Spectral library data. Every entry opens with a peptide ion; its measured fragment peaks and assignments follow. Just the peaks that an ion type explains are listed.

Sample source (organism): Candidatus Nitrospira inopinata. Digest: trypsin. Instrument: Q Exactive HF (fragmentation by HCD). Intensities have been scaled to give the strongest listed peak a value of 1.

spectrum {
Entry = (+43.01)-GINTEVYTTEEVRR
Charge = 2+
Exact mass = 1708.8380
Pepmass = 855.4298
m/e	Relative	Annotation
846.915	1.000	parent-NH3++
175.119	0.343	y1
1036.508	0.197	y8-NH3
576.805	0.183	y9++
540.243	0.162	b5-H2O
214.119	0.133	b2
1135.578	0.114	y9-NH3
1053.536	0.111	y8
411.199	0.107	b4-H2O
748.872	0.106	y12++
429.210	0.099	b4
873.446	0.090	y7-NH3
430.290	0.089	y3
216.098	0.086	internal NT
846.422	0.085	parent-H2O++
558.253	0.084	b5
328.162	0.076	b3
691.850	0.072	y11++
559.333	0.067	y4
890.471	0.066	y7
1152.607	0.064	y9
527.272	0.056	y8++
198.088	0.055	internal NT-H2O
657.322	0.054	b6
541.224	0.053	b5-NH3
1264.621	0.052	y10-NH3
772.396	0.049	y6-NH3
228.135	0.046	internal IN
805.414	0.045	y13++
1365.664	0.042	y11-NH3
789.423	0.037	y6
740.360	0.037	y12-NH3++
1281.645	0.037	y10
1535.743	0.033	b13
}
Estimated confidence: 85%